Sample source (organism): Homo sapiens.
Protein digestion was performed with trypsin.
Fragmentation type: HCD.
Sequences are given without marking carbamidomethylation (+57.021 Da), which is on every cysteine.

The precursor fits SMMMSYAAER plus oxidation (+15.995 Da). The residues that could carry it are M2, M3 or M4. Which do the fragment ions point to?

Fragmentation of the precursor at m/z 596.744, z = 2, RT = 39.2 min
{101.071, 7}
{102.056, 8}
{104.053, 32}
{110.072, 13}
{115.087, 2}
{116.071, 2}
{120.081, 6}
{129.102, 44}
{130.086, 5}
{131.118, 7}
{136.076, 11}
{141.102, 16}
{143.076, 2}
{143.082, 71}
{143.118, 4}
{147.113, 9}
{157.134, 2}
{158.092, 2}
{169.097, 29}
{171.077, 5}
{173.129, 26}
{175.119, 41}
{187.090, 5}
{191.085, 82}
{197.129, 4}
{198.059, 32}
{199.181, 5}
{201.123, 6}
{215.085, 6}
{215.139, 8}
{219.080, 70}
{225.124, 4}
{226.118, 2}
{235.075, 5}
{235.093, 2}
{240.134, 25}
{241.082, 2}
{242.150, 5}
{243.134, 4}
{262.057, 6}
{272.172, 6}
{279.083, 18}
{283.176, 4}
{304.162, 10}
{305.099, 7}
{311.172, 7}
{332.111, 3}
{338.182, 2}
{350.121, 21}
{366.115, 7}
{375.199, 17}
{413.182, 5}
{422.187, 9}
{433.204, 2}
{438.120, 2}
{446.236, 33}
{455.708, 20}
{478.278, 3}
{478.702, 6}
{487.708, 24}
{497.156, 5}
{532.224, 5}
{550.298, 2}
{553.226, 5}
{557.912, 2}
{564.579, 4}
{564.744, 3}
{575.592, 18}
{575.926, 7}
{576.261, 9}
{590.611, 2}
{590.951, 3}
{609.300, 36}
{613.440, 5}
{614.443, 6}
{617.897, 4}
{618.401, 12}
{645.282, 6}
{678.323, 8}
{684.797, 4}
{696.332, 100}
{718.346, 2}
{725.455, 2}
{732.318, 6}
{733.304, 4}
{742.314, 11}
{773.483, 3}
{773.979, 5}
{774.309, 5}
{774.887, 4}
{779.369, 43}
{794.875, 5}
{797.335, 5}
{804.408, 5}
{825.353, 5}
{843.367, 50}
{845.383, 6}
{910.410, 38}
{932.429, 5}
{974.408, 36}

Agreement with b3+ at 350.121, y7++ at 422.187 and y7+ at 843.367 is found for M4 but not for M3. Ion(s) b2+ at 219.080, y7+ at 843.367 and y8+ at 974.408: match for M4, no match for M2. The modification resides on M4; written in full, SMMM(ox)SYAAER.

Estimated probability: 99%
Interpreted peaks: 102.06 immonium E, 104.05 immonium M, 115.09 int. AA-CO, 136.08 immonium Y, 143.08 int. AA, 158.09 y1-NH3+, 175.12 y1+, 191.09 a2+, 219.08 b2+, 235.08 int. M(ox)S, 279.08 int. MM(ox), 304.16 y2+, 332.11 b3-H2O+, 350.12 b3+, 366.12 int. MM(ox)S, 375.20 y3+, 413.18 y7-H2O++, 422.19 y7++, 446.24 y4+, 455.71 y8-CH4SO++, 478.70 y8-H2O++, 487.71 y8++, 497.16 b4+, 553.23 y9++, 564.74 parent-CH4SO++, 609.30 y5+, 678.32 y6-H2O+, 696.33 y6+, 779.37 y7-CH4SO+, 825.35 y7-H2O+, 843.37 y7+, 910.41 y8-CH4SO+, 974.41 y8+